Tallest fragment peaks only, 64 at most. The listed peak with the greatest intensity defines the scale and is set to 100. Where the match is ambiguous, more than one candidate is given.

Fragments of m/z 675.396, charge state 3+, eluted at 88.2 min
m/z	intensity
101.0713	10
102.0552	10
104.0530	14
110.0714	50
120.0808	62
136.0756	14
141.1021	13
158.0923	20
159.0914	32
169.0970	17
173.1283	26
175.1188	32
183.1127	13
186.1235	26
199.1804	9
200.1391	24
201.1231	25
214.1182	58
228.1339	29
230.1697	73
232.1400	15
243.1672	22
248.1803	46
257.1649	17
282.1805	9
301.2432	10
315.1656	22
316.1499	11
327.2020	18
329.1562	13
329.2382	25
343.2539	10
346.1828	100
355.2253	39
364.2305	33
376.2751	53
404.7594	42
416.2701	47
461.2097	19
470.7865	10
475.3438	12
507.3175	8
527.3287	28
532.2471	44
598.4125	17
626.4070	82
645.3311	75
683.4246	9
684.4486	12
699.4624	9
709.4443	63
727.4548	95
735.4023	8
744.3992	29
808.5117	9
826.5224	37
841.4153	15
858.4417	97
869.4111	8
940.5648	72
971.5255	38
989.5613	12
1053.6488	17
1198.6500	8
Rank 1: (tmt)-VSPITVNLINVLADNGR (0.99)
Modifications: a TMT 6/10/11-plex tag on the N-terminus
Matched intensity: 68%
Bonds covered: 15 of 16
Protein: ATP synthase peripheral stalk subunit OSCP, mitochondrial (ATP5PO, I3K590)
Taxon: Oreochromis niloticus
Order not fixed by the main ion series: P3-I4
Peak annotations: 175.1188 y1, 232.1400 y2, 346.1828 y3, 461.2097 y4, 532.2471 y5, 645.3311 y6, 744.3992 y7, 858.4417 y8, 971.5255 y9, 1198.6500 y11, 329.2382 b1, 416.2701 b2, 626.4070 b4, 727.4548 b5, 826.5224 b6, 940.5648 b7, 1053.6488 b8, 158.0923 y1-17, 329.1562 y3-17, 841.4153 y8-17, 709.4443 b5-18, 808.5117 b6-18, 301.2432 a1, 598.4125 a4, 699.4624 a5, 173.1283 int(TV-28), 183.1127 int(TV-18), 186.1235 int(VN-28), 200.1391 int(NL-28), 201.1231 int(TV), 214.1182 int(VN), 228.1339 int(NL), 315.1656 int(TVN), 327.2020 int(VNL), 230.1697 tag ion

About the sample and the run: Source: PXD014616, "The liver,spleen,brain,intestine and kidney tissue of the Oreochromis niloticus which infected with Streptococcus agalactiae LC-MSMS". Sample from Oreochromis niloticus niloticus. Recorded for this sample: fraction: 10. Digestion was done with trypsin. The peptide ions were fragmented by HCD; the mass spectrometer was Q Exactive.